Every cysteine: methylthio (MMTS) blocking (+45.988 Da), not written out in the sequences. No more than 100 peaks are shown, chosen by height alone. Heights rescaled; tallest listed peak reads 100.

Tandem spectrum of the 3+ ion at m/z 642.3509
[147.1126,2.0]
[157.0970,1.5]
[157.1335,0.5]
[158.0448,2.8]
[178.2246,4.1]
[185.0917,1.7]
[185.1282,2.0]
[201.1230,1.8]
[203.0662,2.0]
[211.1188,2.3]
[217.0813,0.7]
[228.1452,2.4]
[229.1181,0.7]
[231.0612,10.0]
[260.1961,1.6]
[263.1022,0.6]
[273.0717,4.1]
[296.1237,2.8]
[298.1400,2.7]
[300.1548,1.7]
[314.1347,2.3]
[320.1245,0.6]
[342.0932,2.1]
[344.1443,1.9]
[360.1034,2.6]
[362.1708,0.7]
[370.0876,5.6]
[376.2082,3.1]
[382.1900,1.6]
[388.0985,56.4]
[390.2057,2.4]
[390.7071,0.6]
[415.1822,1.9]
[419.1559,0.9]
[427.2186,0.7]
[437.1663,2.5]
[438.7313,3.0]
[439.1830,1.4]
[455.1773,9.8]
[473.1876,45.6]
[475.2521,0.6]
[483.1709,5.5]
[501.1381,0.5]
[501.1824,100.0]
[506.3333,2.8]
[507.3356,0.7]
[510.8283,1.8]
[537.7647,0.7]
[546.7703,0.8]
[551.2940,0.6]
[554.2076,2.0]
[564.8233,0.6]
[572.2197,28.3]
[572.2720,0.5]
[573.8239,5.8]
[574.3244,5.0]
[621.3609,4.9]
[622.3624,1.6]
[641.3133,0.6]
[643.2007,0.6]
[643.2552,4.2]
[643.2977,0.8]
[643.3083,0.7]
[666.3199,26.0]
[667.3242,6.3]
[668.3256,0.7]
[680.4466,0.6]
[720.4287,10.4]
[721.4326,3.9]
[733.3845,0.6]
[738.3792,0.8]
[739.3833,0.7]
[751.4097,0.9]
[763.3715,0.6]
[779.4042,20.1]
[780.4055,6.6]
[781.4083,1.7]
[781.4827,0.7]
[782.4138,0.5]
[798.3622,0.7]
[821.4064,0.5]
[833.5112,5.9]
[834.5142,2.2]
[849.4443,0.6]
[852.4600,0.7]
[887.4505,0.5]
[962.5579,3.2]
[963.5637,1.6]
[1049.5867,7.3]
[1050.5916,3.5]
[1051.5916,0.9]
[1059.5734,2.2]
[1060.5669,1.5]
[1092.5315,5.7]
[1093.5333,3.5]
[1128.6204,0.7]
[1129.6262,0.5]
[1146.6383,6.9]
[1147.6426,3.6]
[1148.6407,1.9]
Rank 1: ARPPEDLPSEIVDFVLK (99%)
Elemental formula: C88H141N21O27 | Calculated monoisotopic mass: 1924.0306 Da | Matched intensity: 34% | Bond coverage: 12 of 16 | From protein: Histone-lysine N-methyltransferase 2B (mKIAA0304, Q8CHH1) | Protein's organism: Mus musculus | Observed mass: 1924.031 Da | Residues whose order the peaks leave open: A1-R2, P3-E5, F14-V15
Explained peaks:
ion	m/z
b6	666.3199
b7	779.4042
y6	720.4287
y9	1049.5867
y10	1146.6383
b7 13C	780.4055
b6 13C	667.3242
y7	833.5112
y10^2	573.8239
b10	1092.5315
y10^2 13C	574.3244
y5	621.3609
y6 13C	721.4326
y10 13C	1147.6426
b10 13C	1093.5333
y9 13C	1050.5916
y8	962.5579
b8^2	438.7313
int. PSE-18	296.1237
y4	506.3333
b2	228.1452
b7^2	390.2057
int. PSE	314.1347
b2-17	211.1188
y7 13C	834.5142
y1	147.1126
y10 13C2	1148.6407
b7 13C2	781.4083
y2	260.1961
y5 13C	622.3624
y8 13C	963.5637
int. PPED	439.1830
a7	751.4097
y9 13C2	1051.5916
b10^2	546.7703
y10-18	1128.6204
b10-18^2	537.7647
b6 13C2	668.3256
y4 13C	507.3356
int. LPSE	427.2186
int. VDF	362.1708
b5	551.2940
b7^2 13C	390.7071
y10-18^2	564.8233
int. IVDF	475.2521
int. PSEIVD	641.3133
y10-18 13C	1129.6262
b7 13C3	782.4138

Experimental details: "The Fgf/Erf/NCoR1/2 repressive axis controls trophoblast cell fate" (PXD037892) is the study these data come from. This one is from Mus musculus. Conditions of this sample: strain: TSGFP trophoblast stem cell line; material: trophoblast stem cells; genotype: Tbl1x-3xFlag overexpression; treatment: PD0325901; dose: 3 µM; extract: anti-FLAG co-immunoprecipitation of nuclear extract, on-bead digest; method: Orbitrap Fusion Lumos. Proteins were cut into peptides with trypsin. The technique used to fragment the peptides was HCD.